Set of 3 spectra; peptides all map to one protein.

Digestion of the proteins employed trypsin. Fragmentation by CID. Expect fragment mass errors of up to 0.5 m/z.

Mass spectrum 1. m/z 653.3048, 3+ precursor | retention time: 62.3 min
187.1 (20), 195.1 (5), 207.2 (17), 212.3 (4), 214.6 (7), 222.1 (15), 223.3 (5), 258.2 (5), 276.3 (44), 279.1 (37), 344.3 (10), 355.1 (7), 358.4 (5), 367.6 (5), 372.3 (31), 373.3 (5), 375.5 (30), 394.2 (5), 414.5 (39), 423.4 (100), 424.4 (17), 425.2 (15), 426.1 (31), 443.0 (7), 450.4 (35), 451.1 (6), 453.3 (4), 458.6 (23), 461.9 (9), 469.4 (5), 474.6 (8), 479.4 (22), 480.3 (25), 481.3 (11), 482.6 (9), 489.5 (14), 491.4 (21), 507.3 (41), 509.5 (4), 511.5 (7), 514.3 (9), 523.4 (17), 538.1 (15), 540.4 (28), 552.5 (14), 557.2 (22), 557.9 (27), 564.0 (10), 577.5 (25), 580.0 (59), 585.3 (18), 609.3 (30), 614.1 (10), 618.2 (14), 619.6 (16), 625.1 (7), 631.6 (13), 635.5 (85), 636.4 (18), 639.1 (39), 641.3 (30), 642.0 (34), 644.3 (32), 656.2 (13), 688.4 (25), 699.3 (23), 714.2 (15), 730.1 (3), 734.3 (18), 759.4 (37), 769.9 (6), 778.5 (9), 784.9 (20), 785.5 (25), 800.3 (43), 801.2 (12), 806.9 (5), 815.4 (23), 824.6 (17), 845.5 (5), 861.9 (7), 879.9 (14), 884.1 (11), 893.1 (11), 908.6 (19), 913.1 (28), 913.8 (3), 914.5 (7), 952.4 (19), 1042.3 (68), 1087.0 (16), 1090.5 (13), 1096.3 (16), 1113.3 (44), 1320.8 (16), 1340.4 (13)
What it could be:
1. YFYYYIEAPEGATNTR (prob. 99%)
Peak identities: y8 = 845.5 | y8 2+ = 423.4 | y9 2+ = 458.6 | y10 2+ = 523.4 | y11 2+ = 580.0 | y14 2+ = 824.6 | b5 = 800.3 | b6 = 913.1 | b7 = 1042.3 | b8 = 1113.3 | b8 2+ = 557.2 | b13 2+ = 784.9 | y7-H2O = 730.1 | y10-H2O 2+ = 514.3 | b5 iso1 = 801.2

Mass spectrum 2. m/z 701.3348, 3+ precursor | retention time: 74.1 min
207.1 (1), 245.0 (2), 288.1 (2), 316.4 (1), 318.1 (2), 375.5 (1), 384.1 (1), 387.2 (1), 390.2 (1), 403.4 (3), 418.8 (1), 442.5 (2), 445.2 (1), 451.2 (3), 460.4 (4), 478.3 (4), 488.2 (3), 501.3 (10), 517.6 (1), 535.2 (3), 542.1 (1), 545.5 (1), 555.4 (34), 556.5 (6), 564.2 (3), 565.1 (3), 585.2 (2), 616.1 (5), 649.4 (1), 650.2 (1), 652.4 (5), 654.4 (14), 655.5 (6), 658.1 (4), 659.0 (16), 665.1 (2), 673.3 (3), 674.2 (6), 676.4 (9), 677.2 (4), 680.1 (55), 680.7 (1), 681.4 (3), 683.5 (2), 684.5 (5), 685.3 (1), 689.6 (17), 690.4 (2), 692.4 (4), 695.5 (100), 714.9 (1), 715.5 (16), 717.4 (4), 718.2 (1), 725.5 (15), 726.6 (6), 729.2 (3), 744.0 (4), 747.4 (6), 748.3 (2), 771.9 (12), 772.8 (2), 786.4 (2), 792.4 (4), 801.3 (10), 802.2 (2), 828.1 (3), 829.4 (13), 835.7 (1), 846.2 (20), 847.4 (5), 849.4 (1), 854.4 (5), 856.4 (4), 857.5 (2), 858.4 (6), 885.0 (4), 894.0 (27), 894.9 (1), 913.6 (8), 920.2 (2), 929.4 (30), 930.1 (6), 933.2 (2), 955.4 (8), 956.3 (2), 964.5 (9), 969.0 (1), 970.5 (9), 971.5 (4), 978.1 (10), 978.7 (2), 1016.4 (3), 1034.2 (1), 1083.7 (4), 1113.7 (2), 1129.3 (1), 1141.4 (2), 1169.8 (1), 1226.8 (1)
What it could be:
1. M[Oxidation]PAEDIIFTLTHTDNPDR (prob. 99%)
Peak identities: y4 = 501.3 | y6 = 717.4 | y7 = 854.4 | y8 = 955.4 | y11 2+ = 659.0 | y12 2+ = 715.5 | y13 2+ = 771.9 | y14 2+ = 829.4 | y15 2+ = 894.0 | y16 2+ = 929.4 | y17 2+ = 978.1 | b2 = 245.0 | b6 = 673.3 | b13 2+ = 744.0 | b14 2+ = 801.3 | b15 2+ = 858.4 | b17 2+ = 964.5 | a3 = 288.1 | parent-H2O 3+ = 695.5 | y8 iso1 = 956.3

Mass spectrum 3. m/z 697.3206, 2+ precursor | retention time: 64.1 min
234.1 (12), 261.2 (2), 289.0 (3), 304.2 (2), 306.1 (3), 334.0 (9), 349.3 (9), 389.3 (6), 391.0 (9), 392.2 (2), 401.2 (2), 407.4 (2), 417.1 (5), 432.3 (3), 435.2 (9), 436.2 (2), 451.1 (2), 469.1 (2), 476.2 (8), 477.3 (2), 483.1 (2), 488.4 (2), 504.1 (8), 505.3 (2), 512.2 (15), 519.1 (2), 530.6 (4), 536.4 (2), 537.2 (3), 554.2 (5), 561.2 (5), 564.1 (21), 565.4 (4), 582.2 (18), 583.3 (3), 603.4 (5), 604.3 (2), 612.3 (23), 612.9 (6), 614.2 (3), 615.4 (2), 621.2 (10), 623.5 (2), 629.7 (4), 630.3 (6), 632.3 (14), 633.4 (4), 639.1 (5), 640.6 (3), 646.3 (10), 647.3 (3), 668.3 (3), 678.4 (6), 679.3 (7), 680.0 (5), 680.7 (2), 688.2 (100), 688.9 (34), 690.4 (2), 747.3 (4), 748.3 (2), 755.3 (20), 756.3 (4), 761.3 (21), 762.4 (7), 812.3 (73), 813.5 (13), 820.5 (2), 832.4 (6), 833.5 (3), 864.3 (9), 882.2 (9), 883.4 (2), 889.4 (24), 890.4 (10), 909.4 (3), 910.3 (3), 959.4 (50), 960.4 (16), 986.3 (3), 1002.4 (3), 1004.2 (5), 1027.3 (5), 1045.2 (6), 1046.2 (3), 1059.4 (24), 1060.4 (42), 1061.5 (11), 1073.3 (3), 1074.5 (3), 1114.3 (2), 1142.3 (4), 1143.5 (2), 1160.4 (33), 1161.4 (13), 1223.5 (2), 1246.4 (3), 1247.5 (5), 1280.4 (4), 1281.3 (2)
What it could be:
1. LGYTFGGWYDSK (prob. 90%)
Peak identities: y2 = 234.1 | y3 = 349.3 | y4 = 512.2 | y6 = 755.3 | y7 = 812.3 | y8 = 959.4 | y9 = 1060.4 | y10 = 1223.5 | y10 2+ = 612.3 | y11 = 1280.4 | b3 = 334.0 | b4 = 435.2 | b5 = 582.2 | b10 = 1160.4 | b11 = 1247.5 | b4-H2O = 417.1 | b5-H2O = 564.1 | b6-H2O = 621.2 | a3 = 306.1 | parent-H2O 2+ = 688.2 | b4 iso1 = 436.2 | b5 iso1 = 583.3 | y6 iso1 = 756.3 | y7 iso1 = 813.5 | y8 iso1 = 960.4 | y9 iso1 = 1061.5 | b10 iso1 = 1161.4 | y11 iso1 = 1281.3

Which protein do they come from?
Listeria/Bacterioides repeat-containing protein (SAMN02745229_03511, A0A1M6DFM6, Butyrivibrio fibrisolvens).